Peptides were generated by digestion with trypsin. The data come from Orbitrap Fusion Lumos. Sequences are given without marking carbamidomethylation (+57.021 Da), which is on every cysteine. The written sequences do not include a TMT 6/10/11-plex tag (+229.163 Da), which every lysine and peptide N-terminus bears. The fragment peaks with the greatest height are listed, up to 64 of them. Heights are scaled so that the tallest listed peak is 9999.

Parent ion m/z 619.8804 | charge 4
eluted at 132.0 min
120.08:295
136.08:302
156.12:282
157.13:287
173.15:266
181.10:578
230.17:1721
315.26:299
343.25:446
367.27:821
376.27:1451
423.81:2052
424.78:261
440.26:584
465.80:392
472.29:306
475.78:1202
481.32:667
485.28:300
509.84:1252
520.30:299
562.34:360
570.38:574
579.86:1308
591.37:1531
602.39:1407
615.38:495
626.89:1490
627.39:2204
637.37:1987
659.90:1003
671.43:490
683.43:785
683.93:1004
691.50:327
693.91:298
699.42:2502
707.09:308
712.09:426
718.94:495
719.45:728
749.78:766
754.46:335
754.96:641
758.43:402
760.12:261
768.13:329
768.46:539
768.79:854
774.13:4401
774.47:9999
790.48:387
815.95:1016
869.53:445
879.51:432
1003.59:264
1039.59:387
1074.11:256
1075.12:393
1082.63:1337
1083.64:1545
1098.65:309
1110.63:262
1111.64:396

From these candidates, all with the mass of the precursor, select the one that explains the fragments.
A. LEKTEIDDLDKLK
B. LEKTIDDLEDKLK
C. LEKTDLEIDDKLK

Option B: LEKTIDDLEDKLK.

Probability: 0.99
Fragment annotation:
- y1, 376.27
- y3^2, 423.81
- y4^2, 481.32
- y6^2, 602.39
- y7^2, 659.90
- y12^3, 712.09
- b1, 343.25
- b2, 472.29
- b4^2, 465.80
- b6^2, 579.86
- b7^2, 637.37
- b8^2, 693.91
- b9^2, 758.43
- b10^2, 815.95
- a1, 315.26
- p-H2O^4, 615.38
- intact tag, 230.17